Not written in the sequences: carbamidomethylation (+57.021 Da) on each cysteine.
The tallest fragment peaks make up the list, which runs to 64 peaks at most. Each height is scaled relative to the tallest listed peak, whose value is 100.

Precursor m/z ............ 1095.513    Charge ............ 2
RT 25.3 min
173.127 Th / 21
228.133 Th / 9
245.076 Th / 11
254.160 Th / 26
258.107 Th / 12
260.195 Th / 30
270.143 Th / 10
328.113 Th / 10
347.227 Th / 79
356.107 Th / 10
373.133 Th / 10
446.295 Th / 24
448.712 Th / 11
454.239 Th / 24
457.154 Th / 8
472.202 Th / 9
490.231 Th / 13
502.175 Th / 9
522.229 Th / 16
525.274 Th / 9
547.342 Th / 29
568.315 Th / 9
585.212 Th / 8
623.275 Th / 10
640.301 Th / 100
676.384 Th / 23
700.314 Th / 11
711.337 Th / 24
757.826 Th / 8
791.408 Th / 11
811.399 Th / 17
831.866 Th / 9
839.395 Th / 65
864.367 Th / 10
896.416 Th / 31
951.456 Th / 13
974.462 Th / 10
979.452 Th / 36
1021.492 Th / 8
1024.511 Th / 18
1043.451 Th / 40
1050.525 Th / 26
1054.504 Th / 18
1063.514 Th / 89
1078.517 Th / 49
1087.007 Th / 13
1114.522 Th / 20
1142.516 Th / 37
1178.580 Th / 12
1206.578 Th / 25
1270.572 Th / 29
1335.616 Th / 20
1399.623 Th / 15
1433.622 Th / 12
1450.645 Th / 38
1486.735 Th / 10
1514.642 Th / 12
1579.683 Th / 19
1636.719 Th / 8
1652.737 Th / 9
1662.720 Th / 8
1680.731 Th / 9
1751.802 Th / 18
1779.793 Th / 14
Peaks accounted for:
m/z 260.20: y2 +IK
m/z 347.23: y3 +S
m/z 446.30: y4 +V
m/z 547.34: y5 +T
m/z 676.38: y6 +E
m/z 791.41: y7 +D
m/z 254.16: b2 +RP
m/z 454.24: b4 +AE
m/z 525.27: b5 +A
m/z 640.30: b6 +D
m/z 711.34: b7 +A
m/z 839.40: b8 +Q
m/z 896.42: b9 +G
m/z 1043.45: b10 +M(+15.99)
m/z 522.23: b10^2
m/z 1142.52: b11 +V
m/z 1270.57: b12 +Q
m/z 1399.62: b13 +E
m/z 700.31: b13^2
m/z 1514.64: b14 +D
m/z 757.83: b14^2
m/z 1486.74: y14-CH4SO
m/z 623.28: b6-NH3
m/z 979.45: b10-CH4SO
m/z 1078.52: b11-CH4SO
m/z 1206.58: b12-CH4SO
m/z 1335.62: b13-CH4SO
m/z 1450.65: b14-CH4SO
m/z 1579.68: b15-CH4SO
m/z 1680.73: b16-CH4SO
m/z 1779.79: b17-CH4SO
m/z 811.40: a8
m/z 1114.52: a11
m/z 1063.51: parent-CH4SO^2
m/z 1087.01: parent-NH3^2
m/z 228.13: int. VQ
m/z 245.08: int. ED
m/z 258.11: int. QE
m/z 373.13: int. QED
m/z 472.20: int. VQED
m/z 502.18: int. QEDE
Match: RPAEADAQGM(+15.99)VQEDETVSIK
Chance of being right: 0.99
PTMs: oxidation on M10
Formula: C89H148N26O36S
Matched intensity: 79%
Cleavages seen: 16 of 19
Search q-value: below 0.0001
Protein match: Chaperone protein DnaJ (dnaJ, A5F9S3)
Location: 194-213
Organism: Flavobacterium johnsoniae
Measured neutral mass: 2189.011 Da
Order not fixed by the main ion series: R1-P2, A3-E4, I19-K20

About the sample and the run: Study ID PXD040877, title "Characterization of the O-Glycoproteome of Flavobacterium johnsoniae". Sample from Flavobacterium johnsoniae UW101. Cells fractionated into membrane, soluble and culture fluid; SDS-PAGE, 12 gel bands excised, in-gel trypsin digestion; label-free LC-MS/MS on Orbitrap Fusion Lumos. Recorded for this sample: strain: UW101; material: soluble fraction; extract: SDS-PAGE gel bands, trypsin digest. Protease for the digest: trypsin. MS instrument: Orbitrap Fusion Lumos.